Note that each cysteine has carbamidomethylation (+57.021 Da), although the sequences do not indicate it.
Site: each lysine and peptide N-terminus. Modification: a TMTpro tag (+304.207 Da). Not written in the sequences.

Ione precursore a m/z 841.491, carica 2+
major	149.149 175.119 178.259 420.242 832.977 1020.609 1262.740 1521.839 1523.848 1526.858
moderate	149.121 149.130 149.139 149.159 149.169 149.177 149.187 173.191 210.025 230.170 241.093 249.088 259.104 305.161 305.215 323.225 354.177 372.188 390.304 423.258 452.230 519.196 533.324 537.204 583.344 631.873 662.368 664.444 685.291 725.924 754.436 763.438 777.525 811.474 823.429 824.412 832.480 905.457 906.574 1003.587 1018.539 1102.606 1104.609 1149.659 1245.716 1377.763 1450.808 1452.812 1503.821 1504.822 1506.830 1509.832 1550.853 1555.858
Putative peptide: DLENEIKGR (99%)
Modified residues: only the fixed ones
Intensity explained: 34%
From protein: Nebulette (Nebl, B7ZCI2)
Organism: Mus musculus
Neutral mass: 1680.967 Da
Ion assignments: 175.12: y1; 305.22: tag ion; 420.24: b1; 533.32: b2; 631.87: y8(2+); 662.37: b3; 664.44: y3; 725.92: b7(2+); 754.44: b8(2+); 777.53: y4; 832.48: precursor-H2O(2+); 832.98: precursor-NH3(2+); 905.46: b5; 906.57: y5; 1003.59: y6-NH3; 1018.54: b6; 1020.61: y6; 1149.66: y7; 1245.72: y8-NH3; 1262.74: y8

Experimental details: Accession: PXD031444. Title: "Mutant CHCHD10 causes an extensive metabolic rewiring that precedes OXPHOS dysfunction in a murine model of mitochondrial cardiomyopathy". The material is from Mus musculus. Experimental condition: material: heart. Peptides were generated by digestion with trypsin. The mass spectrometer used was Orbitrap Fusion Lumos, with HCD as the fragmentation method.